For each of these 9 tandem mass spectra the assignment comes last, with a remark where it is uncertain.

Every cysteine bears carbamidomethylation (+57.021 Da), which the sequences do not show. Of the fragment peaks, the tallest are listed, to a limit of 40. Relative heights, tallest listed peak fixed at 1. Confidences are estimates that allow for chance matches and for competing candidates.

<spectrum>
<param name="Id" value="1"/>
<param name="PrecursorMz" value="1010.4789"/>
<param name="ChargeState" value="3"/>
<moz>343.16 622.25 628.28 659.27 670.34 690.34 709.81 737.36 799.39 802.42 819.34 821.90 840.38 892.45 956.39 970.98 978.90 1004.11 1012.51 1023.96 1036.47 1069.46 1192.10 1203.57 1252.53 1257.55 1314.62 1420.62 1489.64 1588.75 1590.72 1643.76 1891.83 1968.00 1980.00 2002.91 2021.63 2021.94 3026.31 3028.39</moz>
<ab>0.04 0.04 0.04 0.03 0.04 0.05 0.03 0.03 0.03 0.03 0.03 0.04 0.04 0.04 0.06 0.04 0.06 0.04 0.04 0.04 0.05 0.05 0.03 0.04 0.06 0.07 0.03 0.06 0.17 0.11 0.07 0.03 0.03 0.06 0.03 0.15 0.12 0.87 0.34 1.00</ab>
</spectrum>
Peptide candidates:
1. KGDESAACHLWYAVLCGQLAEHEGISK - highly likely
What each peak is:
628.28  b11++
670.34  y6+
709.81  b12++
799.39  y7+
819.34  b8+
956.39  b9+
1023.96  b18++
1069.46  b10+
1489.64  b13+
1588.75  b14+

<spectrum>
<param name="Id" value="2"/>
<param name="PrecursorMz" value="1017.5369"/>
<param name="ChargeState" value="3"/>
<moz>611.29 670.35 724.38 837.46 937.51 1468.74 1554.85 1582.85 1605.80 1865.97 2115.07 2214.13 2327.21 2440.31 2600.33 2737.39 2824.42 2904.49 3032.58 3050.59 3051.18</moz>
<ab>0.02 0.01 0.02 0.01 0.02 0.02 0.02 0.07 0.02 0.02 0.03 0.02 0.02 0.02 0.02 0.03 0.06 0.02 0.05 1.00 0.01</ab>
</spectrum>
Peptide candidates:
1. LLSHCLLVTLASHHPADFTPAVHASLDK - highly likely
What each peak is:
611.29  b5+
670.35  y6+
724.38  b6+
837.46  b7+
937.51  y9+
1468.74  y14+
1554.85  a14+
1582.85  b14+
1605.80  y15+
1865.97  b17+
2115.07  y20+
2214.13  y21+
2327.21  y22+
2440.31  y23+
2600.33  y24+
2737.39  y25+
2824.42  y26+
2904.49  b27+
3050.59  prec+

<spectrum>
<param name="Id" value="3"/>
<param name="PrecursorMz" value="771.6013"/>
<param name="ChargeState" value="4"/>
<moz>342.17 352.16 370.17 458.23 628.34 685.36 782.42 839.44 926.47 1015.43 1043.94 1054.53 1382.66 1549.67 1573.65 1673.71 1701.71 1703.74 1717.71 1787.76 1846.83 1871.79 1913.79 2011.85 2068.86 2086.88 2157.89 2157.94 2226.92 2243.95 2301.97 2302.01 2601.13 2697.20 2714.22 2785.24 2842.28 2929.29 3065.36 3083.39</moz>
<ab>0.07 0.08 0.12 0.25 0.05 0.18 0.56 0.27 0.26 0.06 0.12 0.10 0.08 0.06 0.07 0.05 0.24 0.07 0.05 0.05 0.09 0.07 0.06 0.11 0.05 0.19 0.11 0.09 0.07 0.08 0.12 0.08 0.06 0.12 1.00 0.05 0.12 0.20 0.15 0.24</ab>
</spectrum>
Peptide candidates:
1. ELELCHGRSLEHGEDHEESETSLAYR - about even
What each peak is:
839.44  y7+
926.47  y8+
1871.79  y16-NH3+
2011.85  b17-NH3+
2157.94  b18+
2226.92  b19-H2O+
2302.01  y20+
3083.39  prec+

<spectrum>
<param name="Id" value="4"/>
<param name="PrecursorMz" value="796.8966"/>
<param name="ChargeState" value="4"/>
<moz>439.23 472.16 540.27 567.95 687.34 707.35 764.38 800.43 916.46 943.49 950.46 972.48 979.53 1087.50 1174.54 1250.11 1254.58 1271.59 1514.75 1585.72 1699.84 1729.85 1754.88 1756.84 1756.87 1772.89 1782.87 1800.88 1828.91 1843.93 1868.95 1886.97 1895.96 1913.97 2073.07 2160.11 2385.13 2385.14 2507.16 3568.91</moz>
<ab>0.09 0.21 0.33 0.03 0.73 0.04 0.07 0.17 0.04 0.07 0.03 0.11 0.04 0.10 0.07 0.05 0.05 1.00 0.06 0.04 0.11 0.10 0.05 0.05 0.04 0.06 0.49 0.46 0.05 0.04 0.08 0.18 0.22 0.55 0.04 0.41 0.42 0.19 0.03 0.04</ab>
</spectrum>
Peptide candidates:
1. ALKYCAGWADKIHGQTIPSDGDIFTYTR - almost certain
What each peak is:
439.23  y3+
472.16  PSDGD internal
540.27  y4+
687.34  y5+
707.35  b6+
764.38  b7+
800.43  y6+
950.46  b8+
972.48  y8+
1087.50  y9+
1174.54  y10+
1271.59  y11+
1514.75  b13+
1699.84  b15+
1772.89  a16+
1782.87  b16-H2O+
1800.88  b16+
1895.96  b17-H2O+
1913.97  b17+
2385.13  b22+

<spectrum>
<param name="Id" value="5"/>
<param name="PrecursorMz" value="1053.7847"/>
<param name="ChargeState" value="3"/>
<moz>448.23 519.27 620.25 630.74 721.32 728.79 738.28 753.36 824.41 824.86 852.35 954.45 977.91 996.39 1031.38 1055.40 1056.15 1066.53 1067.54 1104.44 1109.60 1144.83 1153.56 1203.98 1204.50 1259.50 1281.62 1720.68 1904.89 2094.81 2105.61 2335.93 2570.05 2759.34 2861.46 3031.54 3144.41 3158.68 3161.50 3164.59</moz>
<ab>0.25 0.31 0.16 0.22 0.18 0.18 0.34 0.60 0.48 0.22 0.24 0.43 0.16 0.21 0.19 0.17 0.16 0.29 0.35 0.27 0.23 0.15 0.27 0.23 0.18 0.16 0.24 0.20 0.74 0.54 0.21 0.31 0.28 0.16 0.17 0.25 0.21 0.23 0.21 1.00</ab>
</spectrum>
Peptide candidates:
1. SCVSDHCNANITDMLCQSLEAYAALCR - highly likely
What each peak is:
448.23  y3+
519.27  y4+
721.32  y12++
728.79  b13-H2O++
753.36  y6+
824.41  y7+
1031.38  b9+
1066.53  y9+
1153.56  y10+
1203.98  b21++
1281.62  y11+
2335.93  b20+
2570.05  b22+

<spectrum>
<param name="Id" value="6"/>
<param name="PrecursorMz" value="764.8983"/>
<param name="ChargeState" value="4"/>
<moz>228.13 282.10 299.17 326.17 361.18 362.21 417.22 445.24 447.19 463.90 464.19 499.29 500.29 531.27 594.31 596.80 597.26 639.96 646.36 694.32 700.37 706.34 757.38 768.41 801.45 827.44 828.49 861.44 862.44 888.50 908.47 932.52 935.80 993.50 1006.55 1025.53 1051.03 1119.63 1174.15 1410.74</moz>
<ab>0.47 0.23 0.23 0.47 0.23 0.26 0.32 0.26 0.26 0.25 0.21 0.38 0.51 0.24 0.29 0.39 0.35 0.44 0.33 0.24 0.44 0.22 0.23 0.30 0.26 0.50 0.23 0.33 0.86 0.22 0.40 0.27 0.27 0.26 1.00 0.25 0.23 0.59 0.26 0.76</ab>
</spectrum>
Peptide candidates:
1. LHSLHCIPLDFAELSNAIHELFPTGPK - highly likely
What each peak is:
299.17  NAI internal
326.17  PLD internal
499.29  y5+
646.36  y6+
700.37  y19+++
861.44  b7+
862.44  y16++
888.50  y8+
993.50  y18++
1025.53  y9+
1410.74  y13+

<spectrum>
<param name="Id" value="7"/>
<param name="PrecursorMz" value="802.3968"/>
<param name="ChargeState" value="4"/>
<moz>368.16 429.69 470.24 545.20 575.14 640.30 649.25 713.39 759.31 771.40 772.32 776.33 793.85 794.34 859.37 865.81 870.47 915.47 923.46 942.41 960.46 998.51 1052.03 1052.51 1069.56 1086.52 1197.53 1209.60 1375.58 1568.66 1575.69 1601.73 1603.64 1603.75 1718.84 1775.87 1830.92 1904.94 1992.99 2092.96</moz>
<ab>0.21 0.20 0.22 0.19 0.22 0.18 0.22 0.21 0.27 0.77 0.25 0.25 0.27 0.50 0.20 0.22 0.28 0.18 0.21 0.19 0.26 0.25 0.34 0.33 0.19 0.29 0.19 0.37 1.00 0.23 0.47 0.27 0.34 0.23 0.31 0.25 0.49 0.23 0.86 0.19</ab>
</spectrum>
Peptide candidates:
1. VQSNCSLSPIQYLTDDKTSAQVSLTEGHK - highly likely
What each peak is:
470.24  y4+
771.40  y7+
772.32  b7-NH3+
859.37  b8-NH3+
870.47  y8+
915.47  y17++
998.51  y9+
1052.03  y19-H2O++
1052.51  y19-NH3++
1069.56  y10+
1086.52  b10+
1209.60  y22++
1992.99  y18+

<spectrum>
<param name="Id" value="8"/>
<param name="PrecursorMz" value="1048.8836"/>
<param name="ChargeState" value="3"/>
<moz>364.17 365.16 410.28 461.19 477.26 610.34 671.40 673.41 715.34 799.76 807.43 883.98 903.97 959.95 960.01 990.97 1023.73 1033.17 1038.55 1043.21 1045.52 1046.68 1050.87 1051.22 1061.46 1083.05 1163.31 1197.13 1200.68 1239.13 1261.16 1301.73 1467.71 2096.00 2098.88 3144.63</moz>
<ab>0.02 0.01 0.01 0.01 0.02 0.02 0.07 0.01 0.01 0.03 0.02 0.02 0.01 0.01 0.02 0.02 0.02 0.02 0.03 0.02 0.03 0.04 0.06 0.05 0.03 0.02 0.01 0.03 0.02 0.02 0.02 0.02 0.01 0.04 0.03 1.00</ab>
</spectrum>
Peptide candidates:
1. KVDLSKPLVATCGSGVTACHVVLGAFLCGK - about even
What each peak is:
364.17  y3+
477.26  y4+
671.40  b6+
883.98  b18-H2O++
1043.21  prec-NH3+++
1197.13  b23++
1200.68  y11+
1261.16  b25++
3144.63  prec+

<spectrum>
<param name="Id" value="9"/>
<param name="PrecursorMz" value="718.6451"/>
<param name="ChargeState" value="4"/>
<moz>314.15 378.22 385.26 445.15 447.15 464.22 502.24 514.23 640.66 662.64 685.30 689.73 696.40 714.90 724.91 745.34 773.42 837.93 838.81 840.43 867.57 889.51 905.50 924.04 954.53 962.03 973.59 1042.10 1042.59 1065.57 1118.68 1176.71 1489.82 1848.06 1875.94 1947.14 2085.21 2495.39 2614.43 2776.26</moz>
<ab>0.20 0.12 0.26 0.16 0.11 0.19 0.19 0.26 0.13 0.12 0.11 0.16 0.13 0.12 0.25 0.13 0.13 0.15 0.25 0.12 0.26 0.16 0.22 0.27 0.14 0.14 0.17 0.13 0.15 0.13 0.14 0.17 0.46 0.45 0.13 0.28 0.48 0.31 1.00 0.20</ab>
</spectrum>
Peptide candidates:
1. GTVTEMAVHVATILLCGHNQILKPLR - highly likely
What each peak is:
385.26  y3+
724.91  y12++
867.57  y7+
924.04  y16++
973.59  y17++
1042.10  y18++
1118.68  y9+
2495.39  y22-H2O+
2614.43  y23+

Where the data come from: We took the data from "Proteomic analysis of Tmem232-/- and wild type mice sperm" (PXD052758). The sample analysed here came from Mus musculus. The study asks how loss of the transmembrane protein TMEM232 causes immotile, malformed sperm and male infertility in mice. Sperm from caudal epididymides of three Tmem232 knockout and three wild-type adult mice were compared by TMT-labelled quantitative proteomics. Enzymatic digestion was performed using trypsin. Instrument = timsTOF Pro. Multiply charged fragments may be listed at their singly charged m/z, since the data were charge-deconvoluted.